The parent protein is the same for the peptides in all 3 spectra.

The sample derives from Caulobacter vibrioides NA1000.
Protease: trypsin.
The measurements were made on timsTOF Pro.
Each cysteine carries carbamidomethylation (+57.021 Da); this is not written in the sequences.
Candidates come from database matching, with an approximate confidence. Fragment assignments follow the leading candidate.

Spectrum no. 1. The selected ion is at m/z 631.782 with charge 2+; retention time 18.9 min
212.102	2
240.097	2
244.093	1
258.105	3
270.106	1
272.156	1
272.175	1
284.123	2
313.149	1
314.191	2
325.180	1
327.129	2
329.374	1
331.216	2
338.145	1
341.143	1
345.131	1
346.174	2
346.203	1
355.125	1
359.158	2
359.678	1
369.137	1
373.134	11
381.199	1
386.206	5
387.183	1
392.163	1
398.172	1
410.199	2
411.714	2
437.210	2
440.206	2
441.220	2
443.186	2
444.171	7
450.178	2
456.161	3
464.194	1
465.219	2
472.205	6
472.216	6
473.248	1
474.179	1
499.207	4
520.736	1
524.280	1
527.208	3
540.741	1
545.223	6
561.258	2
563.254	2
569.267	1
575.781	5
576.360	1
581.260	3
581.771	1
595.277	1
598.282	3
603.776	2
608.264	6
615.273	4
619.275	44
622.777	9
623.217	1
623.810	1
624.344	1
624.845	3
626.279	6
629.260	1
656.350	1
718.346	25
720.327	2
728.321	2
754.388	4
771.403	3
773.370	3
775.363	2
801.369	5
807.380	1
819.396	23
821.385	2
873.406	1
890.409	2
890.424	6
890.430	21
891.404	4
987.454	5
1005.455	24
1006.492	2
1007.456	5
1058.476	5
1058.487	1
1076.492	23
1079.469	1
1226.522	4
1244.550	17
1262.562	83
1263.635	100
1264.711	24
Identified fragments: {"b3-H2O": 240.097, "b3": 258.105, "b4-H2O": 355.125, "internal ADAT": 359.158, "y5²⁺": 359.678, "b4": 373.134, "internal DATV": 387.183, "y6²⁺": 410.199, "y7-NH3²⁺": 437.210, "b5": 444.171, "y3": 472.205, "b6-H2O": 527.208, "b6": 545.223, "y4": 619.275, "precursor-H2O²⁺": 622.777, "b7-H2O": 626.279, "y5": 718.346, "y6-H2O": 801.369, "y6": 819.396, "y7-NH3": 873.406, "y7": 890.430, "y8-H2O": 987.454, "y8": 1005.455, "y9-H2O": 1058.487, "y9": 1076.492, "precursor": 1262.562}
Hits:
1. GEADATVFCHR (prob. 0.99)

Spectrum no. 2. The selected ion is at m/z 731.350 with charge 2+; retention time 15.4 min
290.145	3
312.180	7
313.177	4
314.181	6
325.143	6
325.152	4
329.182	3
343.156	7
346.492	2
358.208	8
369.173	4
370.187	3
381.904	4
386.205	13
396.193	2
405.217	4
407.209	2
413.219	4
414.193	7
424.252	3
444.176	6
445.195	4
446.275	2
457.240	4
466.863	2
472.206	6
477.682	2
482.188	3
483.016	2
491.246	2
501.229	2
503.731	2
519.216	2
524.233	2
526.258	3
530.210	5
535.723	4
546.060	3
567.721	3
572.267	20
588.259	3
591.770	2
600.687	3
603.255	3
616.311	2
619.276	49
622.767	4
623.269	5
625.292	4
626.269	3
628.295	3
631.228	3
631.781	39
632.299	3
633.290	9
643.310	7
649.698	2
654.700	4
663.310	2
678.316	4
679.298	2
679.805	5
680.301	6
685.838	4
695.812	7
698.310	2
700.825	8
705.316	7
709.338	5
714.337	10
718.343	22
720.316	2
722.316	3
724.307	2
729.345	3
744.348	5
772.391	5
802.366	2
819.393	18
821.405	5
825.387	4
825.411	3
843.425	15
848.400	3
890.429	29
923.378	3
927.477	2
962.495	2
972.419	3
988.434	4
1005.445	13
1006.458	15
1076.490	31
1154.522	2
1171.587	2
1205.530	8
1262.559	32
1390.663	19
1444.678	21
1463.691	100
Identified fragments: {"y2": 312.180, "a4": 358.208, "b4-NH3": 369.173, "b4": 386.205, "b5": 457.240, "y3": 472.206, "b6": 572.267, "y4": 619.276, "y11-H2O²⁺": 622.767, "y11-NH3²⁺": 623.269, "b7-H2O": 625.292, "b7-NH3": 626.269, "y11²⁺": 631.781, "b7": 643.310, "y5": 718.343, "b8": 744.348, "y6-NH3": 802.366, "y6": 819.393, "b9-H2O": 825.411, "b9": 843.425, "y7": 890.429, "y8-NH3": 988.434, "y8": 1005.445, "y8 13C": 1006.458, "y9": 1076.490, "y10": 1205.530, "y11": 1262.559, "y12": 1390.663}
Hits:
1. AKGEADATVFCHR (prob. 0.99)

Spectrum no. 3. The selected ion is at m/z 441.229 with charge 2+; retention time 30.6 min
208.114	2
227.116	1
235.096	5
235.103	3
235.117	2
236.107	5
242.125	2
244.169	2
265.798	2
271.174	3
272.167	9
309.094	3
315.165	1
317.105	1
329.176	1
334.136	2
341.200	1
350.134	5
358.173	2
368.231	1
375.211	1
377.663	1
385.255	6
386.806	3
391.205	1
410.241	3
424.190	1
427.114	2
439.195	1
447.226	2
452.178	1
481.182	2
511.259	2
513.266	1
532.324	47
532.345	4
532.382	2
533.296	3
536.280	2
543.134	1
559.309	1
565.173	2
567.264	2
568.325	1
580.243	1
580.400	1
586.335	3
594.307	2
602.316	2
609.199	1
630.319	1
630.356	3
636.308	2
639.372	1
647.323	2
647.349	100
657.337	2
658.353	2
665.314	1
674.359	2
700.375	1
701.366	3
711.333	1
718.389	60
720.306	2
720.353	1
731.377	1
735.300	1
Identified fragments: {"y2": 272.167, "b3": 350.134, "y3-NH3": 368.231, "y3": 385.255, "internal ADFI": 447.226, "y4": 532.324, "y5-NH3": 630.319, "y5": 647.349, "y6-H2O": 700.375, "y6-NH3": 701.366, "y6": 718.389}
Hits:
1. YADFIPR (prob. 0.99)

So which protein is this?
N-acetylmuramate/N-acetylglucosamine kinase (amgK, Q9A2M2).

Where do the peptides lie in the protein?
AKGEADATVFCHR (212-224), GEADATVFCHR (214-224), YADFIPR (326-332).

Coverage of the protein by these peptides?
The protein has 363 residues and they cover 20 of them (6%).